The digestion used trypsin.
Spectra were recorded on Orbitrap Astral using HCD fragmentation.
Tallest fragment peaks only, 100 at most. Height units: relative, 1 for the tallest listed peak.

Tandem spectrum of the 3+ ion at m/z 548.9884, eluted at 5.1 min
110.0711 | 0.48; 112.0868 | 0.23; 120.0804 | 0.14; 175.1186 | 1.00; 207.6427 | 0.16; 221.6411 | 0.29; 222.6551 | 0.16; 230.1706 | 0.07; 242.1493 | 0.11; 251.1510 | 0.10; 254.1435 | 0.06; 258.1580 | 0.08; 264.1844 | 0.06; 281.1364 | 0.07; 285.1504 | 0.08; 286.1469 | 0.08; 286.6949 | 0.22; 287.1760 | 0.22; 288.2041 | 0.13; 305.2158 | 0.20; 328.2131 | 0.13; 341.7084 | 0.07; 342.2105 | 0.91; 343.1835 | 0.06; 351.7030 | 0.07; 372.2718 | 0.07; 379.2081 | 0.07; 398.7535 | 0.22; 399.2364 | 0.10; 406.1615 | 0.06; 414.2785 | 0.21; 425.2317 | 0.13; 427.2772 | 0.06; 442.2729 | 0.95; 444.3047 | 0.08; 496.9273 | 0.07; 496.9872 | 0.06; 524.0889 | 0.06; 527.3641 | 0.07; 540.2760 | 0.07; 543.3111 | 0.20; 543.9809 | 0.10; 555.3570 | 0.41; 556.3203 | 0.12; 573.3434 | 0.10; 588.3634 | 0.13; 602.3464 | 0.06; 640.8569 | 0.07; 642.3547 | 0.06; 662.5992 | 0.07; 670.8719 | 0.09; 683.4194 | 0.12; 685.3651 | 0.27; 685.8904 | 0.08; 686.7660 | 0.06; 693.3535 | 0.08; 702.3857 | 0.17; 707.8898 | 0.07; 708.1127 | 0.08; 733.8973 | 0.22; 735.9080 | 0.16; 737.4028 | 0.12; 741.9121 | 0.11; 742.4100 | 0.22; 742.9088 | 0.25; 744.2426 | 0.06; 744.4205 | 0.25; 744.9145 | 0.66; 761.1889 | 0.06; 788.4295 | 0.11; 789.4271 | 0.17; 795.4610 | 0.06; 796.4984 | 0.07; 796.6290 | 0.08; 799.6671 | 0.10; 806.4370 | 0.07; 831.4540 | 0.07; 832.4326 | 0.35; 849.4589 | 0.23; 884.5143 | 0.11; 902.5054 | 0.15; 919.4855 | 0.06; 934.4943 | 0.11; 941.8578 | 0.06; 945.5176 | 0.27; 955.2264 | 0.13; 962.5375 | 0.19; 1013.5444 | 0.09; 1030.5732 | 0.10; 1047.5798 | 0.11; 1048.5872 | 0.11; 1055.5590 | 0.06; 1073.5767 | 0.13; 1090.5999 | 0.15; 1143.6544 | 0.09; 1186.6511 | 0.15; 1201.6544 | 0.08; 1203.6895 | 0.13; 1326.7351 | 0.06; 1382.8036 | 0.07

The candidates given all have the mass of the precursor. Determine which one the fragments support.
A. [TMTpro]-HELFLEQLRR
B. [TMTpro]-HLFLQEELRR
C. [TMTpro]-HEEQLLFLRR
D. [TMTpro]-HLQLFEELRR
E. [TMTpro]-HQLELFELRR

Option: D; peptide: [TMTpro]-HLQLFEELRR. Matches among the b and y ions: 10 for A, 14 for B, 8 for C, 21 for D and 13 for E.

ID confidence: confident
Ion assignments: 110.0711 [imm H], 112.0868 [imm R-NH3], 120.0804 [imm F], 175.1186 [y1], 221.6411 [b1^2+], 222.6551 [y3^2+], 242.1493 [int(LQ)], 287.1760 [y4^2+], 305.2158 [cleaved tag], 342.2105 [b3^2+], 343.1835 [y5-NH3^2+], 351.7030 [y5^2+], 398.7535 [b4^2+], 399.2364 [int(ELR)], 406.1615 [int(FEE)], 414.2785 [a1], 425.2317 [y6^2+], 427.2772 [y3-NH3], 442.2729 [b1], 444.3047 [y3], 527.3641 [a2], 543.3111 [parent-NH3^3+], 555.3570 [b2], 556.3203 [y4-NH3], 573.3434 [y4], 602.3464 [y9^2+], 683.4194 [b3], 685.3651 [y5-NH3], 702.3857 [y5], 796.4984 [b4], 831.4540 [y6-H2O], 832.4326 [y6-NH3], 849.4589 [y6], 945.5176 [y7-NH3], 962.5375 [y7], 1073.5767 [y8-NH3], 1090.5999 [y8], 1186.6511 [y9-NH3], 1201.6544 [b7], 1203.6895 [y9]